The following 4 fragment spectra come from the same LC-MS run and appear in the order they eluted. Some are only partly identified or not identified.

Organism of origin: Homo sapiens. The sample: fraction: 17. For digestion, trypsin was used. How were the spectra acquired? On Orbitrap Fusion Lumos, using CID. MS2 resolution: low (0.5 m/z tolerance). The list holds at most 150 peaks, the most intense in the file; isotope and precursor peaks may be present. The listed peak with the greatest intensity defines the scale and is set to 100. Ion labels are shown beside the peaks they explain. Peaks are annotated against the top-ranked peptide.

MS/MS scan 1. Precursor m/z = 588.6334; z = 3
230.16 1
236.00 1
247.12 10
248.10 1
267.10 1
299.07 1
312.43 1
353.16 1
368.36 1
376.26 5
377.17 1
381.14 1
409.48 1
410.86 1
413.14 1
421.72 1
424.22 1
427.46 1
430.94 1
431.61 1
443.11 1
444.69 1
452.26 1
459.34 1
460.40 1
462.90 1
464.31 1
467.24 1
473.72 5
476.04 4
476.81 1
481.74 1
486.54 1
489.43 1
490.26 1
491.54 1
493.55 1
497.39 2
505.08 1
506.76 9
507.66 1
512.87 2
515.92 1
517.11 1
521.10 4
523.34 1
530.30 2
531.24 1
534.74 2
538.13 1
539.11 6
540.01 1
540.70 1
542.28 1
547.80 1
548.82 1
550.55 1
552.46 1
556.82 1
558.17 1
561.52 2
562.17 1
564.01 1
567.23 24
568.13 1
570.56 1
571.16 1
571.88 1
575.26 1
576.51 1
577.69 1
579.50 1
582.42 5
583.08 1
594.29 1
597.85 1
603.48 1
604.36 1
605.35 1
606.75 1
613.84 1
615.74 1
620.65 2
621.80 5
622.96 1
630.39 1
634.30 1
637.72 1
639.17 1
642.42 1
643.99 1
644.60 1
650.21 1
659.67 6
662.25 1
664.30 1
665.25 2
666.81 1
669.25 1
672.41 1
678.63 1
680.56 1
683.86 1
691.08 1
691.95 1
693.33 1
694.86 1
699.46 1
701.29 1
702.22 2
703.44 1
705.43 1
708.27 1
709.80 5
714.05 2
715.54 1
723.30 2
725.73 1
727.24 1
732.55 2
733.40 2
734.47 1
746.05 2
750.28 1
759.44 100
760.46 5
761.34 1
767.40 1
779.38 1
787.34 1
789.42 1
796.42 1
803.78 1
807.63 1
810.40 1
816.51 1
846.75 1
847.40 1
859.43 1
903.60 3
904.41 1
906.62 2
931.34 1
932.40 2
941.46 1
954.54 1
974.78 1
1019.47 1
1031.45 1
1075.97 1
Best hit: not identified
Neutral mass: 1762.878 Da

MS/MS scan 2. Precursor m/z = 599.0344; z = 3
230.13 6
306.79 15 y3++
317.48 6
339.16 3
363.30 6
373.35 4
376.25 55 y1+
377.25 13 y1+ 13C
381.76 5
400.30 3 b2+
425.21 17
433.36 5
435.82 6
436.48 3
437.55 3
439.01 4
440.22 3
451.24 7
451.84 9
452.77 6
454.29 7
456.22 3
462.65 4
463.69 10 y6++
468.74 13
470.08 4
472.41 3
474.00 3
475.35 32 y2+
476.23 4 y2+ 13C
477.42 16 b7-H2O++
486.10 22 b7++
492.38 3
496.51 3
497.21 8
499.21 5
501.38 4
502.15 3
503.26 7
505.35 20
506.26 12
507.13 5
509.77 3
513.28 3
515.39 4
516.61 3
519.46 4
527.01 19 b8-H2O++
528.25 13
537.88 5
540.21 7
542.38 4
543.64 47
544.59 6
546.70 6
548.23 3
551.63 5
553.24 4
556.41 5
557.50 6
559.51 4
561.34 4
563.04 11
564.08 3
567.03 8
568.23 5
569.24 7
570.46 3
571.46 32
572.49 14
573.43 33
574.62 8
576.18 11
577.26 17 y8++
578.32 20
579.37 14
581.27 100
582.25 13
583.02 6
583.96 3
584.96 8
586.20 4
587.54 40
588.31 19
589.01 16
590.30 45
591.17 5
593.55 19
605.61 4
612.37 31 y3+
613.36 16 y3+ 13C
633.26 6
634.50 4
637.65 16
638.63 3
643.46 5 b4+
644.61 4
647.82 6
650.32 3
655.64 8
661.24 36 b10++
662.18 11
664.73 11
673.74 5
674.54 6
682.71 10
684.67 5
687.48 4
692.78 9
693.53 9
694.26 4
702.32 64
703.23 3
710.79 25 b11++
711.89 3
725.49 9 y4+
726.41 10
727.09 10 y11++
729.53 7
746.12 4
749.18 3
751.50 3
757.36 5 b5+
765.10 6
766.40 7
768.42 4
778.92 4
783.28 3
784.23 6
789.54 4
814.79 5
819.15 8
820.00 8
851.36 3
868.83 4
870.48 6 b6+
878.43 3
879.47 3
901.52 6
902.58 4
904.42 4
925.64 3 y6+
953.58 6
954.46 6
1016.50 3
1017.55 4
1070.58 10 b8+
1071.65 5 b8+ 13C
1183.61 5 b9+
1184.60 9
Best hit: (tmt)-LGQDNITVLHVK(tmt) - 0.85
Chemical formula: C75[13C]8H141N19[15N]2O22
Precursor mass error: +2.5 ppm
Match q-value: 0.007
Neutral mass: 1794.081 Da

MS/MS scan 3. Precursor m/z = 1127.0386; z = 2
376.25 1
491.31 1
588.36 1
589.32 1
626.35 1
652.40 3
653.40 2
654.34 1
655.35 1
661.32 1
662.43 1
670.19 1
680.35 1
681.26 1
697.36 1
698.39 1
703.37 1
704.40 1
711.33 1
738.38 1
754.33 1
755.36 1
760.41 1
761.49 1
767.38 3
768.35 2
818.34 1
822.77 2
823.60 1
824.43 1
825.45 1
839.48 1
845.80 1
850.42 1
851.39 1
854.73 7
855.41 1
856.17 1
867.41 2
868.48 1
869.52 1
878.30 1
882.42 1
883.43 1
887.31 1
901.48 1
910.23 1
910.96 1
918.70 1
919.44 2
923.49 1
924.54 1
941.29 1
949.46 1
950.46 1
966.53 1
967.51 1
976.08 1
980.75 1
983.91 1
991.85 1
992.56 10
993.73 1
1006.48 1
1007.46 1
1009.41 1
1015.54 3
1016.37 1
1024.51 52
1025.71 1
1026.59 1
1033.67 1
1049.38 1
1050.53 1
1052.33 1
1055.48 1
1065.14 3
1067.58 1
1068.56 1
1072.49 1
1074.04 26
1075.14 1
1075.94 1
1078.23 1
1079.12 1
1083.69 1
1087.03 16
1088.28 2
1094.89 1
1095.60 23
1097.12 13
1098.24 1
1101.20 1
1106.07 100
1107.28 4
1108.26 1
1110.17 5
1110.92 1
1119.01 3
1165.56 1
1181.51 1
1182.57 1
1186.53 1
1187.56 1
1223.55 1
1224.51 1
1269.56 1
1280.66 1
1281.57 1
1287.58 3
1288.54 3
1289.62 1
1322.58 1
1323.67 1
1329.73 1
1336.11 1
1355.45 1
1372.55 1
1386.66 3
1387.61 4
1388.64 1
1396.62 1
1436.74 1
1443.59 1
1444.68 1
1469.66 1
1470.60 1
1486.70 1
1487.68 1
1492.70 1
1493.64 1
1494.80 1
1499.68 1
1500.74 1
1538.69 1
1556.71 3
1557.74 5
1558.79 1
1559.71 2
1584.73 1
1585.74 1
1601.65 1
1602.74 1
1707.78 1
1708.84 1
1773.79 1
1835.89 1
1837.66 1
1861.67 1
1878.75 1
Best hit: unidentified
Neutral mass: 2252.063 Da

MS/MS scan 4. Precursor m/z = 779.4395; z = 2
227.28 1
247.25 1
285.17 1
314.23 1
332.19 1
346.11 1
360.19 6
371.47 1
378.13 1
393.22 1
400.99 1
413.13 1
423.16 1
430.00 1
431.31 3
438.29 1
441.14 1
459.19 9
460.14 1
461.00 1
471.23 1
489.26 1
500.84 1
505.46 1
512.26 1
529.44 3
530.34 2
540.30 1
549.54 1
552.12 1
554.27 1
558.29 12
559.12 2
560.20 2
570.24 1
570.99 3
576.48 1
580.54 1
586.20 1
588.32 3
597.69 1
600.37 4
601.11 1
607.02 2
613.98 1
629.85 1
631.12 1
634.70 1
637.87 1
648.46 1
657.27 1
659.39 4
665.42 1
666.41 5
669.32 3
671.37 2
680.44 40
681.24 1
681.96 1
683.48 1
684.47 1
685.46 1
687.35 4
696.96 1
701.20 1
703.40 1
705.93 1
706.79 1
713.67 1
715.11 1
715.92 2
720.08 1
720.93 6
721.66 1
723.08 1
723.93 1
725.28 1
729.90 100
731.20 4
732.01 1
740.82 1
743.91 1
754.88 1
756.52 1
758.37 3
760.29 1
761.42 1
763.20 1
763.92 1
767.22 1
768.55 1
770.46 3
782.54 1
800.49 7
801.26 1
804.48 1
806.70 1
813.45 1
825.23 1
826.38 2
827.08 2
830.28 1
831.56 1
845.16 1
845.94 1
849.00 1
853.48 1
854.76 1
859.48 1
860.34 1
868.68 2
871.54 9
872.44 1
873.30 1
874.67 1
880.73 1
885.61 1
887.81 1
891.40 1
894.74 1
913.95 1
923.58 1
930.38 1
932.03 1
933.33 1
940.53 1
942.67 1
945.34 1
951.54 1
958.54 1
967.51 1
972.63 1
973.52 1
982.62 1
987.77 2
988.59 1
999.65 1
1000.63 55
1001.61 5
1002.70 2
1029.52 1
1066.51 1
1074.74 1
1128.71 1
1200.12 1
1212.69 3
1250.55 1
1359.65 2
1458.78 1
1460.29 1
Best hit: no peptide assigned
Neutral mass: 1556.864 Da